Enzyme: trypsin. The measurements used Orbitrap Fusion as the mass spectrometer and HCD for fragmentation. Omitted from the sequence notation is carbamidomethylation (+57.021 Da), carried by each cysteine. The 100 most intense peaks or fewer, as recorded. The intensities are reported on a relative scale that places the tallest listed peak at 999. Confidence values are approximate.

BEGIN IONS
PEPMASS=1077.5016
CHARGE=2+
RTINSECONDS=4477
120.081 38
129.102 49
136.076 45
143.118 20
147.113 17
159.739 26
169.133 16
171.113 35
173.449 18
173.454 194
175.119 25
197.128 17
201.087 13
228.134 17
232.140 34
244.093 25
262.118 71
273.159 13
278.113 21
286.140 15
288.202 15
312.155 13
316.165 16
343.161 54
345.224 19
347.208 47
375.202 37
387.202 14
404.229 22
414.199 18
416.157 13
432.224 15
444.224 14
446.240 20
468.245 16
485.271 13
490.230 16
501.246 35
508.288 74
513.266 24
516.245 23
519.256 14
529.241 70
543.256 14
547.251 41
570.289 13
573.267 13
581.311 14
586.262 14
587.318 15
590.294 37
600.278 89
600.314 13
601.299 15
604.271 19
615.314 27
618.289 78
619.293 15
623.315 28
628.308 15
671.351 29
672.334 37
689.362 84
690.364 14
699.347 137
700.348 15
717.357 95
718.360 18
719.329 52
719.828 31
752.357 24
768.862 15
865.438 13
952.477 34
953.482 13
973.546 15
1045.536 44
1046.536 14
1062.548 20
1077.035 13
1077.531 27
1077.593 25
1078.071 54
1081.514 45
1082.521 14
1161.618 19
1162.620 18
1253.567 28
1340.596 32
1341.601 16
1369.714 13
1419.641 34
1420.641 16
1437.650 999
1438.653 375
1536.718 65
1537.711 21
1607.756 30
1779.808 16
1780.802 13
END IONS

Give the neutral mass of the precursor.
Mass (neutral) 2152.989 Da, computed as (m/z − 1.00728) × 2.

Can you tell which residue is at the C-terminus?
R = arginine.

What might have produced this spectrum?
1. GFGLGDAVPSGDESIEDYIGR 99%

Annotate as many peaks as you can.
y13	1437.65
y13 isotope	1438.65
b8-H2O	699.35
b8	717.36
b7-H2O	600.28
a8	689.36
b7	618.29
y4	508.29
b3	262.12
b6-H2O	529.24
y14	1536.72
int. GLGD	343.16
y13 2+	719.33
a4	347.21
y9	1081.51
Y immonium	136.08
b6	547.25
F immonium	120.08
a7	590.29
b4	375.20
int. GL	171.11
y8	952.48
y2	232.14
y13-H2O	1419.64
y12	1340.60
y13 2+ isotope	719.83
y15	1607.76
y5	623.32
y11	1253.57
y1	175.12
int. GDA	244.09
y6	752.36
a5	404.23
y14 isotope	1537.71
int. GL-CO	143.12
y3	345.22
b8 isotope	718.36
int. VP	197.13
int. GLG	228.13
y13-H2O isotope	1420.64
y12 isotope	1341.60
y17	1779.81
int. VP-CO	169.13
y14 2+	768.86
b5	432.22
b8-H2O isotope	700.35
int. LGD	286.14
b7 isotope	619.29
y9 isotope	1082.52
a8 isotope	690.36
a6	519.26
y8 isotope	953.48
y17 isotope	1780.80
y7	865.44